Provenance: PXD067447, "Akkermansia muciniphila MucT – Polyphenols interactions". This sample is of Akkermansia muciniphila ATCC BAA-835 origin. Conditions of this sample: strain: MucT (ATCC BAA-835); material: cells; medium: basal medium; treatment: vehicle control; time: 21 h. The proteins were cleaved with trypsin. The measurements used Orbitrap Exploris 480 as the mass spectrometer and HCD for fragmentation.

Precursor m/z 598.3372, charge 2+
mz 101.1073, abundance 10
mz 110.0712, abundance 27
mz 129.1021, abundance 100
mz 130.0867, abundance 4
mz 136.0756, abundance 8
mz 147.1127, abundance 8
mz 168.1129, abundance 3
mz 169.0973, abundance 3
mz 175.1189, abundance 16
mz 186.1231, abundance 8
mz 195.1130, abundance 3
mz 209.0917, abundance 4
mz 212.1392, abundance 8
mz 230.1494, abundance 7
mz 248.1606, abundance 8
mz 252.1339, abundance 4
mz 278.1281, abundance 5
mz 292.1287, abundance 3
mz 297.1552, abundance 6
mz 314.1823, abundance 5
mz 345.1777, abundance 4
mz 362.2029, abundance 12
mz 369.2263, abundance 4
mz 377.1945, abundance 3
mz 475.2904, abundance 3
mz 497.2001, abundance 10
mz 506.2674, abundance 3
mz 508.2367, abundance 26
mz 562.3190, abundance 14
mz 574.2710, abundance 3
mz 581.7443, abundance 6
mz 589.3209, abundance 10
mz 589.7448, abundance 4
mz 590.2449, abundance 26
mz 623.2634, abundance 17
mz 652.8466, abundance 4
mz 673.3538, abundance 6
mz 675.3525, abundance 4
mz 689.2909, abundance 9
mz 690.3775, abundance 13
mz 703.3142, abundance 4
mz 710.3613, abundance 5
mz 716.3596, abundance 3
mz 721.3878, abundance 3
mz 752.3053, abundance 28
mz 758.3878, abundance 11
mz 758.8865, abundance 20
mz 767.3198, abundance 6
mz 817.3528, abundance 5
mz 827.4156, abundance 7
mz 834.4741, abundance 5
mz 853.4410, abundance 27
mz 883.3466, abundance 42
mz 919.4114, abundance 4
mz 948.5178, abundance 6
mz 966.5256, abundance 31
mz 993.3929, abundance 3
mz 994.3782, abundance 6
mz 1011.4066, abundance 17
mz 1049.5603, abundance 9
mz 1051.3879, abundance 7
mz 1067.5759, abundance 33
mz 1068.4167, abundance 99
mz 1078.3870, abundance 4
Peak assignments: 101.11: a1; 129.10: y1-H2O; 130.09: y1-NH3; 136.08: imm(Y); 147.11: y1; 212.14: b2-H2O; 230.15: b2; 248.16: y2; 345.18: y3-NH3; 362.20: y3; 475.29: y4; 562.32: y5; 673.35: y6-NH3; 690.38: y6; 721.39: b6; 834.47: b7; 853.44: y7; 948.52: b8; 966.53: y8; 1049.56: b9; 1067.58: y9
Best candidate: KTLYQSINTK [99%]
Molecular formula: C53H90N14O17 | Monoisotopic mass: 1194.6608 Da | Matched intensity: 39% | Backbone bonds with an ion: 9 of 9 | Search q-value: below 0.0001 | Precursor neutral mass: 1194.660 Da | Order taken from the database: none
Further peaks fit a co-eluting peptide: KGQMEDMVCR/2 at m/z 598.77, with 175.12: y1; 186.12: b2; 278.13: y2; 314.18: b3; 377.19: y3; 508.24: y4; 623.26: y5; 689.29: b6; 752.31: y6; 883.35: y7; 1011.41: y8